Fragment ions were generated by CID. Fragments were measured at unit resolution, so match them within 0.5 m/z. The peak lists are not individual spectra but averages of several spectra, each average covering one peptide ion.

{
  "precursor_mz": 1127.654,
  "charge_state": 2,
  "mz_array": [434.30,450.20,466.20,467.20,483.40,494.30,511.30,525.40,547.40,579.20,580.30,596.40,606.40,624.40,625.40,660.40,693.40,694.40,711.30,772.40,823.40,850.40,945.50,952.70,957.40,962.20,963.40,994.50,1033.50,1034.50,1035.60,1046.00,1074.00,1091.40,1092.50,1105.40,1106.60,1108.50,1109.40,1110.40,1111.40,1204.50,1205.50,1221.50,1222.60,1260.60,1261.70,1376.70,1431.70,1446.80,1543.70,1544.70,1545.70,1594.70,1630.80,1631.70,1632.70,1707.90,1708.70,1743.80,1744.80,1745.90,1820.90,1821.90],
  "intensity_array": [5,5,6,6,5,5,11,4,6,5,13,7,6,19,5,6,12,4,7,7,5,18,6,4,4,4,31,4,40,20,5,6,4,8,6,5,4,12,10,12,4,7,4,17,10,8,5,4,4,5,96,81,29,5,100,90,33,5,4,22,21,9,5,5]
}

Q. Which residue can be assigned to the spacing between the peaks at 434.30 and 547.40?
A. The two peaks differ by 113.10; this matches leucine or isoleucine (L/I), residue mass 113.08.

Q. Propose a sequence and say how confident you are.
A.
* VGIAGLISPWNLPLYLLTWK (prob. 99%)

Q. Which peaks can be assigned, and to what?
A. y13 (1630.80) | y12 (1543.70) | y13 M+1 (1631.70) | y12 M+1 (1544.70) | y8 (1033.50) | y14 (1743.80) | y14 M+1 (1744.80) | y8 M+1 (1034.50) | b7 (624.40) | b12 (1221.50) | b11 (1108.50) | b8-H2O (693.40) | b6 (511.30) | b11 M+1 (1109.40) | b12 M+1 (1222.60) | b11-NH3 (1091.40) | y10 (1260.60) | y12++ (772.40) | b8 (711.30) | a7 (596.40) | b12-NH3 (1204.50) | y5 (660.40) | b11-NH3 M+1 (1092.50) | y4 (547.40) | b7-H2O (606.40) | b7 M+1 (625.40) | y6 (823.40) | y3 (434.30) | b15 (1594.70) | b16 (1707.90) | y11 (1446.80) | b17 (1820.90) | b17 M+1 (1821.90) | a6 (483.40) | y10 M+1 (1261.70) | b8-H2O M+1 (694.40) | b12-NH3 M+1 (1205.50) | y16++ (957.40) | b10 (994.50) | b14 (1431.70)

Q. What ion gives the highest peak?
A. m/z 1630.80 is labelled y13, which refers to the last 13 residues (SPWNLPLYLLTWK), charge 1+.

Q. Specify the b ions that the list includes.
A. b6, b7, b8, b10, b11, b12, b14, b15, b16 and b17.